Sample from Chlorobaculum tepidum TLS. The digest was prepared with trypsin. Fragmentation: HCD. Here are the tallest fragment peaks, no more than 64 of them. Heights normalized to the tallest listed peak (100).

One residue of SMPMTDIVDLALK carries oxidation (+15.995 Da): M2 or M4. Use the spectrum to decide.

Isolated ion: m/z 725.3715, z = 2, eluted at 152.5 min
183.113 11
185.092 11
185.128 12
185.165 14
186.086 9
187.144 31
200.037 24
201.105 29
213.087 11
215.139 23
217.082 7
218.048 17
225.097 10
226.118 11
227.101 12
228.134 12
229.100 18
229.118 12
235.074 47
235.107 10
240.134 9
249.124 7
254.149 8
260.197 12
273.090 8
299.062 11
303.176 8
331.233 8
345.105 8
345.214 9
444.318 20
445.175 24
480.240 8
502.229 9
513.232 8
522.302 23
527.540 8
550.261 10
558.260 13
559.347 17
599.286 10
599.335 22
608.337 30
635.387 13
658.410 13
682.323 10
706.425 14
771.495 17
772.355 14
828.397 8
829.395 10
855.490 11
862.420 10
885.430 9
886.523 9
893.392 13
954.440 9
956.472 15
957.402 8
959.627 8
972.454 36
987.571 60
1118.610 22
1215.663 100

The modified residue is M2: SM[+15.9949]PMTDIVDLALK. Placement on M2 fits b2 at 235.074, y11++ at 608.337 and y11 at 1215.663; placement on M4 does not.

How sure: 99%
Marked peaks:
235.074  b2
260.197  y2
331.233  y3
444.318  y4
445.175  int(PMTD)
558.260  int(PMTDI)
559.347  y5
599.335  y11-H2O++
608.337  y11++
658.410  y6
771.495  y7
886.523  y8
987.571  y9
1118.610  y10
1215.663  y11